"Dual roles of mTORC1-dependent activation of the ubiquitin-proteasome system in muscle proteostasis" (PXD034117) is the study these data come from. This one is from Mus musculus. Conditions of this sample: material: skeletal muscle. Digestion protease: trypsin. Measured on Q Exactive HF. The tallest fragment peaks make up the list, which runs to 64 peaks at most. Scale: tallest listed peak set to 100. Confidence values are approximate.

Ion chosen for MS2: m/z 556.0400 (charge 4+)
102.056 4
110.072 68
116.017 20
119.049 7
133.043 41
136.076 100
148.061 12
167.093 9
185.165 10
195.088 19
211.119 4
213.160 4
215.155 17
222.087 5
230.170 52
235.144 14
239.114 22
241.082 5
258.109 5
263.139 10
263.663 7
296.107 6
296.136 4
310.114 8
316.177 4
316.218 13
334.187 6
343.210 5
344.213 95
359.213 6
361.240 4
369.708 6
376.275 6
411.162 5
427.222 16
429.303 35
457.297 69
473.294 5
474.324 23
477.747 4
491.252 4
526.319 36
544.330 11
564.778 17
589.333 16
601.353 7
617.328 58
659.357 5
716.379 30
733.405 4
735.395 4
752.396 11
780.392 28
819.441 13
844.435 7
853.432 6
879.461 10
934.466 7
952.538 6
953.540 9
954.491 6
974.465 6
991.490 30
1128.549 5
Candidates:
1) (+229.16)-NIC(+57.02)YVITHGDAK(+229.16)DQE 99%
PTMs: a TMT 6/10/11-plex tag on the N-terminus, carbamidomethylation on C3 and a TMT 6/10/11-plex tag on K12; Molecular formula: C90[13C]8H155N23[15N]2O31S; Explained intensity: 76%; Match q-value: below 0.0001
Assigned peaks:
imm(E): 102.06
imm(H): 110.07
imm(C(cam)): 133.04
imm(Y): 136.08
y1: 148.06
int(HG-CO): 167.09
int(VI-CO): 185.17
int(HG): 195.09
int(TH-CO): 211.12
int(VI): 213.16
intact tag: 230.17
int(YV-CO): 235.14
int(TH): 239.11
y2-H2O: 258.11
int(YV): 263.14
int(THG): 296.14
int(HGD): 310.11
a1: 316.22
b1: 344.21
int(THGD): 411.16
a2: 429.30
b2: 457.30
int(K(+229.16)D): 473.29
int(DAK(+229.16)): 544.33
y8^2: 564.78
a3: 589.33
int(K(+229.16)DQ): 601.35
b3: 617.33
int(DAK(+229.16)D): 659.36
a4: 752.40
b4: 780.39
y5: 819.44
b5: 879.46
y6: 934.47
y7-NH3: 974.47
y7: 991.49
y8: 1128.55